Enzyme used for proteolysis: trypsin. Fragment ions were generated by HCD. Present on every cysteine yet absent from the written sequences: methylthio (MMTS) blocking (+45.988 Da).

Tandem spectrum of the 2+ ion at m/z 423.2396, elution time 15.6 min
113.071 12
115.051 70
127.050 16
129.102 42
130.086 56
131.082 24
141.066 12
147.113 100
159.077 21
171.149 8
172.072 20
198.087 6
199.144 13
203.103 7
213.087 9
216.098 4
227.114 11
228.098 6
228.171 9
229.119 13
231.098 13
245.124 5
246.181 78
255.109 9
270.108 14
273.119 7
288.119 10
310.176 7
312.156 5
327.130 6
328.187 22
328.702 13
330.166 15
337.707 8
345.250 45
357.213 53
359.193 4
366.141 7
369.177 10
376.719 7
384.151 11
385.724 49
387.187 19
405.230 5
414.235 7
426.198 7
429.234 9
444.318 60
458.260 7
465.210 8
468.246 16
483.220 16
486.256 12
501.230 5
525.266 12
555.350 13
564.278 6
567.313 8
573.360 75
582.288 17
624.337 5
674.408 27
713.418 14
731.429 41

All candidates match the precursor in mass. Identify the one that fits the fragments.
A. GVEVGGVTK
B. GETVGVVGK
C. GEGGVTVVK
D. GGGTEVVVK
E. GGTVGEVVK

D = GGGTEVVVK.

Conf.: high, 99%
Peak annotations:
147.113 y1
246.181 y2
345.250 y3
444.318 y4
573.360 y5
674.408 y6
337.707 y6++
731.429 y7
115.051 b2
172.072 b3
273.119 b4
501.230 b6
129.102 y1-H2O
130.086 y1-NH3
228.171 y2-H2O
555.350 y5-H2O
328.702 y6-H2O++
713.418 y7-H2O
357.213 y7-H2O++
385.724 y8-H2O++
255.109 b4-H2O
384.151 b5-H2O
483.220 b6-H2O
582.288 b7-H2O
245.124 a4
414.235 parent-H2O++
131.082 internal GT-CO
141.066 internal GT-H2O
159.077 internal GT
171.149 internal VV-CO
198.087 internal GGT-H2O
199.144 internal VV
203.103 internal TE-CO
213.087 internal TE-H2O
216.098 internal GGT
229.119 internal EV
231.098 internal TE
270.108 internal GTE-H2O
288.119 internal GTE
310.176 internal EVV-H2O
312.156 internal TEV-H2O
328.187 internal EVV
330.166 internal TEV
387.187 internal GTEV
429.234 internal TEVV